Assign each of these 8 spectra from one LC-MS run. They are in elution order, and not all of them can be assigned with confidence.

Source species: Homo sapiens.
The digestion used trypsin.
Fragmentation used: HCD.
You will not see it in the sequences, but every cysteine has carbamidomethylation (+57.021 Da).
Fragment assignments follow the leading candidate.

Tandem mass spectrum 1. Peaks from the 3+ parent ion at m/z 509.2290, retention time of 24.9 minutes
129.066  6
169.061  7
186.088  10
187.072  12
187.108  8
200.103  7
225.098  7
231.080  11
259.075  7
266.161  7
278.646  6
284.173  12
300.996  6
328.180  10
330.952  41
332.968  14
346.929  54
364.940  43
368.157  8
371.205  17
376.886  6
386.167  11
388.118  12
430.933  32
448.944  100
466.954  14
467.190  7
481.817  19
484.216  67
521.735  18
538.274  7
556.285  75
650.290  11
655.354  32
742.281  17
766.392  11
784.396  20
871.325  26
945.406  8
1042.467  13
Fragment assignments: 284.173 -> y2 +HK, 371.205 -> y3 +S, 556.285 -> y5 +GQ, 278.646 -> y5 2+, 655.354 -> y6 +V, 328.180 -> y6 2+, 784.396 -> y7 +E, 742.281 -> b7, 871.325 -> b8 +E, 266.161 -> y2-H2O, 538.274 -> y5-H2O, 766.392 -> y7-H2O, 467.190 -> b5-H2O, 200.103 -> a2, 386.167 -> internal-QAGE
Top hit: [Acetyl]-GQAGEPCEVGQSHK
Conf.: 0.90
Not ruled out: none
Modifications: acetylation on the N-terminus
Precursor neutral mass: 1524.665 Da
Order not fixed by the main ion series: G1-C7, G10-Q11, H13-K14

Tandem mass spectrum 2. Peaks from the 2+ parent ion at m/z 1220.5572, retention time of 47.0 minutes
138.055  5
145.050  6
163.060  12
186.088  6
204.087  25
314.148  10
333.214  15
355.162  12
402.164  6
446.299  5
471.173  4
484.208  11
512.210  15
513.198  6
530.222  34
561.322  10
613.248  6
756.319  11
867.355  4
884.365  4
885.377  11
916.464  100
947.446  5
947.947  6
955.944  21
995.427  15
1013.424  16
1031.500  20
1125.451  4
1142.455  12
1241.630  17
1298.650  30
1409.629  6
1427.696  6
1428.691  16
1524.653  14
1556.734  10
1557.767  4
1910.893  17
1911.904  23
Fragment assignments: 333.214 -> y3 +SVK, 446.299 -> y4 +L, 561.322 -> y5 +D, 916.464 -> y8 +PEE, 1031.500 -> y9 +D, 1241.630 -> y11 +PL, 1298.650 -> y12 +G, 1427.696 -> y13 +E, 1556.734 -> y14 +E, 1910.893 -> y17 +PEQ, 955.944 -> y17 2+, 186.088 -> b3 +AGG, 314.148 -> b4 +Q, 530.222 -> b6 +TD, 756.319 -> b8 +PE, 884.365 -> b9 +Q, 1013.424 -> b10 +E, 1142.455 -> b11 +E, 1409.629 -> b14 +GPL, 1524.653 -> b15 +D, 947.446 -> y17-NH3 2+, 512.210 -> b6-H2O, 513.198 -> b6-NH3, 867.355 -> b9-NH3, 1125.451 -> b11-NH3, 355.162 -> internal-PEQ, 402.164 -> internal-GQTD, 471.173 -> internal-DPEE, 484.208 -> internal-PEQE, 613.248 -> internal-PEQEE, 947.947 -> y17-NH3 2+ M+1, 1911.904 -> y17 M+1
Top hit: AGGQTDPEQEEGPLDPEEDLSVK
Conf.: 0.99
Not ruled out: none
Modifications: none
Precursor neutral mass: 2439.100 Da
Order not fixed by the main ion series: A1-G3, T5-D6, P7-E8, P13-L14, P16-E18, S21-K23

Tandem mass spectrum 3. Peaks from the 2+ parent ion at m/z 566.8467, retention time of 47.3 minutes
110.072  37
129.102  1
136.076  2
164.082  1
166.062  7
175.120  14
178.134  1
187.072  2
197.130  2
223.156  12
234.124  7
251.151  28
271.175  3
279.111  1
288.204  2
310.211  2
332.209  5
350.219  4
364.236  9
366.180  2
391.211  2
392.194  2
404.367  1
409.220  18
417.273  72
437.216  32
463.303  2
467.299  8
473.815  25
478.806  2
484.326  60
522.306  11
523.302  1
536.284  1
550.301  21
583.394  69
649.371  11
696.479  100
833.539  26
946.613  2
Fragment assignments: 175.120 -> y1 +R, 288.204 -> y2 +L, 484.326 -> y4 +PV, 583.394 -> y5 +V, 696.479 -> y6 +L, 833.539 -> y7 +H, 417.273 -> y7 2+, 473.815 -> y8 2+ +I, 187.072 -> b2 +AD, 437.216 -> b4 +IH, 550.301 -> b5 +L, 649.371 -> b6 +V, 271.175 -> y2-NH3, 467.299 -> y4-NH3, 409.220 -> a4, 522.306 -> a5, 197.130 -> internal-VP, 223.156 -> internal-IH-CO, 251.151 -> internal-IH, 310.211 -> internal-LVP, 350.219 -> internal-HLV, 364.236 -> internal-IHL, 366.180 -> internal-DIH, 463.303 -> internal-IHLV, 110.072 -> imm(H)
Top hit: ADIHLVPVLR
Conf.: 0.99
Not ruled out: none
Modifications: none
Precursor neutral mass: 1131.679 Da
Order not fixed by the main ion series: A1-D2, P7-V8

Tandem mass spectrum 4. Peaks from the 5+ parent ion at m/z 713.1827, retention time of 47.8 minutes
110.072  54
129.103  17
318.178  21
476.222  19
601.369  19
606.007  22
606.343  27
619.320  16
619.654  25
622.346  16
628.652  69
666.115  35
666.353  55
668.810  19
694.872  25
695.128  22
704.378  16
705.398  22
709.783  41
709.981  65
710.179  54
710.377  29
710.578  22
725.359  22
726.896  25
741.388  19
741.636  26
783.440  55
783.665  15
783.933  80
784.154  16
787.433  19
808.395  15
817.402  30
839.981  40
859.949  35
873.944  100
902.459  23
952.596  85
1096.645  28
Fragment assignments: 318.178 -> y3 +NGK, 601.369 -> y6 +LGI, 787.433 -> y8 +AD, 902.459 -> y9 +D, 726.896 -> y14 2+, 783.440 -> y15 2+ +I, 839.981 -> y16 2+ +L, 606.007 -> y17 3+ +H, 725.359 -> b12 2+, 817.402 -> b14 2+ +PS, 873.944 -> b15 2+ +L, 628.652 -> b16 3+ +H, 666.353 -> b17 3+ +L, 129.103 -> y1-H2O, 808.395 -> b14-H2O 2+, 709.783 -> precursor-NH3 5+, 110.072 -> imm(H), 606.343 -> y17 3+ M+1, 709.981 -> precursor-NH3 5+ M+1, 710.179 -> precursor-NH3 5+ M+2, 710.377 -> precursor-NH3 5+ M+3
Top hit: SRYEVSTRENNLPSLHLITIKAHDADLGINGK
Conf.: 0.90
Not ruled out: none
Modifications: none
Precursor neutral mass: 3560.877 Da
Order not fixed by the main ion series: S1-L12, P13-S14, T19-H23, A25-D26, L27-I29, N30-K32

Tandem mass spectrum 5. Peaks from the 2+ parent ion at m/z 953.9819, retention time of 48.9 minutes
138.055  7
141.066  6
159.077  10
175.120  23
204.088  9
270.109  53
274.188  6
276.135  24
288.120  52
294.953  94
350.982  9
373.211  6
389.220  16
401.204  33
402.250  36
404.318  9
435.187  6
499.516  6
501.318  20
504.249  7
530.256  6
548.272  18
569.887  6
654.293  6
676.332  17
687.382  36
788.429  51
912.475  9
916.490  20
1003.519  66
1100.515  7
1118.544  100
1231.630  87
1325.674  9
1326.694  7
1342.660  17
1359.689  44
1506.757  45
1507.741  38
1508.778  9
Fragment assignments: 175.120 -> y1 +R, 274.188 -> y2 +V, 402.250 -> y3 +Q, 501.318 -> y4 +V, 687.382 -> y6 +GE, 788.429 -> y7 +T, 916.490 -> y8 +Q, 1003.519 -> y9 +S, 1118.544 -> y10 +D, 1231.630 -> y11 +L, 1359.689 -> y12 +Q, 1506.757 -> y13 +F, 159.077 -> b2 +AS, 288.120 -> b3 +E, 401.204 -> b4 +I, 548.272 -> b5 +F, 676.332 -> b6 +Q, 1342.660 -> y12-NH3, 141.066 -> b2-H2O, 270.109 -> b3-H2O, 373.211 -> a4, 276.135 -> internal-FQ, 389.220 -> internal-IFQ, 504.249 -> internal-FQLD
Top hit: ASEIFQLDSQTGEVQVR
Conf.: 0.99
Not ruled out: none
Modifications: none
Precursor neutral mass: 1905.949 Da
Order not fixed by the main ion series: A1-S2, G12-E13

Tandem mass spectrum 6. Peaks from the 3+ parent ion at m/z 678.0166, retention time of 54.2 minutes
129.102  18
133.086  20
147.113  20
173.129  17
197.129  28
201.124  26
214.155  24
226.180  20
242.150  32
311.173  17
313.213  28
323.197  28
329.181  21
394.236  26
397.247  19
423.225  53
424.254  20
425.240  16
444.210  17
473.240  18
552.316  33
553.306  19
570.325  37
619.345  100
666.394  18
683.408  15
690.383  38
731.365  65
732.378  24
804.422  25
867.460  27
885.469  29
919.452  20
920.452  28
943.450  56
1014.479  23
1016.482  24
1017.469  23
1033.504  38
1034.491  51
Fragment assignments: 147.113 -> y1 +K, 423.225 -> y3 +FE, 619.345 -> y5 +PV, 690.383 -> y6 +A, 804.422 -> y7 +N, 919.452 -> y8 +D, 1033.504 -> y9 +N, 731.365 -> y13 2+, 242.150 -> b2 +QL, 329.181 -> b3 +S, 570.325 -> b5 +IQ, 683.408 -> b6 +I, 885.469 -> b8 +SD, 129.102 -> y1-H2O, 311.173 -> b3-H2O, 424.254 -> b4-H2O, 425.240 -> b4-NH3, 552.316 -> b5-H2O, 867.460 -> b8-H2O, 214.155 -> a2, 173.129 -> internal-LS-CO, 197.129 -> internal-PV, 201.124 -> internal-LS, 444.210 -> internal-QISD, 473.240 -> internal-PVFE, 920.452 -> y8 M+1
Top hit: QLSIQISDINDNAPVFEK isolated at M+1
Conf.: 0.70
Not ruled out: QLSIQISDIN[Deamidated]DNAPVFEK, 0.20
Precursor neutral mass: 2031.028 Da (M+1 peak)

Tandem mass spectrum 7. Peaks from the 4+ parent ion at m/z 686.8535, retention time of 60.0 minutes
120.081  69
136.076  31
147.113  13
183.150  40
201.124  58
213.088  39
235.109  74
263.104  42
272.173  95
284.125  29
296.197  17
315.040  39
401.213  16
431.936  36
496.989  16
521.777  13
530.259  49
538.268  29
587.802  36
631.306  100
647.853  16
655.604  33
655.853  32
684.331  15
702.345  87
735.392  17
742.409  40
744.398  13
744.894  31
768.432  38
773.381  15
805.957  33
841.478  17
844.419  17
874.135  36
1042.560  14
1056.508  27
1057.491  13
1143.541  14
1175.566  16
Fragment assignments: 272.173 -> y2 +PR, 401.213 -> y3 +E, 530.259 -> y4 +E, 631.306 -> y5 +T, 702.345 -> y6 +A, 773.381 -> y7 +A, 844.419 -> y8 +A, 1056.508 -> y10 +PD, 1143.541 -> y11 +S, 201.124 -> b2 +LS, 744.398 -> b13 2+, 684.331 -> y6-H2O, 296.197 -> b3-H2O, 735.392 -> b13-H2O 2+, 213.088 -> internal-PD, 284.125 -> internal-PDA, 136.076 -> imm(Y), 744.894 -> b13 2+ M+1
Top hit: LSLPLTTNYRDNVISPDAAATEEPR isolated at M+1
Conf.: 0.85
Not ruled out: none
Modifications: none
Precursor neutral mass: 2743.385 Da (M+1 peak)
Order not fixed by the main ion series: L1-S2, L3-V13, P16-D17, P24-R25

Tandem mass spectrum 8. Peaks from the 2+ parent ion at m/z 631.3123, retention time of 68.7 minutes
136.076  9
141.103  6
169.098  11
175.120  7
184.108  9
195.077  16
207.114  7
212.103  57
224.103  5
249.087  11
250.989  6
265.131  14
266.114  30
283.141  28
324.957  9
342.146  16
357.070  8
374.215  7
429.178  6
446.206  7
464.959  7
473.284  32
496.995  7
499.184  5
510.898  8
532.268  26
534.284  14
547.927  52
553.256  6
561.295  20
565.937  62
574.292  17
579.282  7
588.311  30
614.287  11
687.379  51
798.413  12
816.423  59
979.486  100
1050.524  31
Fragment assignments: 175.120 -> y1 +R, 374.215 -> y3 +QA, 473.284 -> y4 +V, 588.311 -> y5 +D, 687.379 -> y6 +V, 816.423 -> y7 +E, 979.486 -> y8 +Y, 1050.524 -> y9 +A, 574.292 -> y10 2+ +P, 212.103 -> b2 +NP, 283.141 -> b3 +A, 446.206 -> b4 +Y, 798.413 -> y7-H2O, 195.077 -> b2-NH3, 265.131 -> b3-H2O, 266.114 -> b3-NH3, 429.178 -> b4-NH3, 184.108 -> a2, 141.103 -> internal-PA-CO, 169.098 -> internal-PA, 136.076 -> imm(Y)
Top hit: NPAYEVDVQAR
Conf.: 0.99
Not ruled out: none
Modifications: none
Precursor neutral mass: 1260.610 Da
Order not fixed by the main ion series: Q9-A10